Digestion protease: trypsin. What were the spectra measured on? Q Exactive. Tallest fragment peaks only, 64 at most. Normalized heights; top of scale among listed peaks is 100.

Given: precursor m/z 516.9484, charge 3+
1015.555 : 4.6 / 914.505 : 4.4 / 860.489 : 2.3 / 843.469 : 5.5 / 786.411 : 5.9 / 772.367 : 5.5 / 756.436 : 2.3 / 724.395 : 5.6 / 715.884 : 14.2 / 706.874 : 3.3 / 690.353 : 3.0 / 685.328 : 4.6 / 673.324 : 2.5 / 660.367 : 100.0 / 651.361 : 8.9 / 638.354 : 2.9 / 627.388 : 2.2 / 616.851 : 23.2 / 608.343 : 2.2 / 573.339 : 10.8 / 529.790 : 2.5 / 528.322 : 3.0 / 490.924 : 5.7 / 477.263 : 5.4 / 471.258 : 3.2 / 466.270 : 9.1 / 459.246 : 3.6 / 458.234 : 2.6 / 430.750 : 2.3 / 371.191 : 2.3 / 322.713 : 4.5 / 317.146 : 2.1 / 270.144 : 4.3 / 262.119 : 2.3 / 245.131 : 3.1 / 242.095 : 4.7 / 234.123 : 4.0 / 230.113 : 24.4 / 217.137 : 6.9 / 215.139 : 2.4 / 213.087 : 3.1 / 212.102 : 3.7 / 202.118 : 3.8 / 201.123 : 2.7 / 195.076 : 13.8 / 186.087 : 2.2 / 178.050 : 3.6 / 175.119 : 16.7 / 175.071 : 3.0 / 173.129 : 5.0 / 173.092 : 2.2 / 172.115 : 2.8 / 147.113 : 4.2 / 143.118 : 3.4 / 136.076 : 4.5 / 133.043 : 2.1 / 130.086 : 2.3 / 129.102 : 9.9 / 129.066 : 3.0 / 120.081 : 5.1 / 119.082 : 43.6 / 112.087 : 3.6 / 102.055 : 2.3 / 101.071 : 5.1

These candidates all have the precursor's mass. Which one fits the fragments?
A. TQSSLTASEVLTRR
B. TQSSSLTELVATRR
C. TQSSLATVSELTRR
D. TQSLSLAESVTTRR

(A)
How many b and y ions does each candidate match? 11 for A, 7 for B, 9 for C and 6 for D.

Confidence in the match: 99%
Identified fragments: immonium Q at 101.071, immonium E at 102.055, immonium R-NH3 at 112.087, TA internal at 173.092, SL-CO internal at 173.129, SS internal at 175.071, y1 at 175.119, SL internal at 201.123, a2 at 202.118, b2-H2O at 212.102, b2-NH3 at 213.087, LT internal at 215.139, b2 at 230.113, b3 at 317.146, y5(2+) at 322.713, y7(2+) at 430.750, y8(2+) at 466.270, y4-NH3 at 528.322, y10(2+) at 573.339, y11-NH3(2+) at 608.343, y11(2+) at 616.851, y5-NH3 at 627.388, y12-H2O(2+) at 651.361, y12(2+) at 660.367, y13-NH3(2+) at 715.884, y13(2+) at 724.395, y6-NH3 at 756.436, y7-NH3 at 843.469, y7 at 860.489, y8-NH3 at 914.505, y9-NH3 at 1015.555